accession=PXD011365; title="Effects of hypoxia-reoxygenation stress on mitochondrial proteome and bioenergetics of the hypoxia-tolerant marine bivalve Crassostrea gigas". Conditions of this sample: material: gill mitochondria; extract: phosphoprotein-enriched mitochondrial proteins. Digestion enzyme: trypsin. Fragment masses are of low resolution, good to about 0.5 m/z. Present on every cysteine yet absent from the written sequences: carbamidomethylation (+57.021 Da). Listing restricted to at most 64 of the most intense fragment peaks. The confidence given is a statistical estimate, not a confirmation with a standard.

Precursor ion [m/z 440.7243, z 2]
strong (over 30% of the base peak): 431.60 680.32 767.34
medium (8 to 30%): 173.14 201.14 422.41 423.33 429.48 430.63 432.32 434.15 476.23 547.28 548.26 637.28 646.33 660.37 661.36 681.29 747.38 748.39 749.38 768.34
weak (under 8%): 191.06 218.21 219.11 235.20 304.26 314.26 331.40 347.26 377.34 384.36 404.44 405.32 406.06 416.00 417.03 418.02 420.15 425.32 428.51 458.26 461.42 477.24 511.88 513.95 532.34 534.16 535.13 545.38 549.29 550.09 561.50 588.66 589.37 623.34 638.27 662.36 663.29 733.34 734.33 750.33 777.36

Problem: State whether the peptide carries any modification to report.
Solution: Modifications to report: none.

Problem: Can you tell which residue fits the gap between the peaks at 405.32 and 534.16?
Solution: The gap amounts to 128.84; the matching residue is glutamate (E) at residue mass 129.04.

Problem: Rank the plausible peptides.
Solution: ISGFEEAK
Estimated confidence: very strong, 99%

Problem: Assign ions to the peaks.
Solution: 173.14 is a2; 201.14 is b2; 218.21 is y2; 347.26 is y3; 405.32 is b4; 431.60 is p-H2O++; 458.26 is y4-H2O; 476.23 is y4; 477.24 is y4 13C; 534.16 is b5; 623.34 is y5; 680.32 is y6; 681.29 is y6 13C; 767.34 is y7; 768.34 is y7 13C

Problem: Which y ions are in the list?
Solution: y2, y3, y4, y5, y6 and y7.

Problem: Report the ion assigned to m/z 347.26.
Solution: Ion y3 is the peak at m/z 347.26: the last 3 residues (EAK), charge 1+.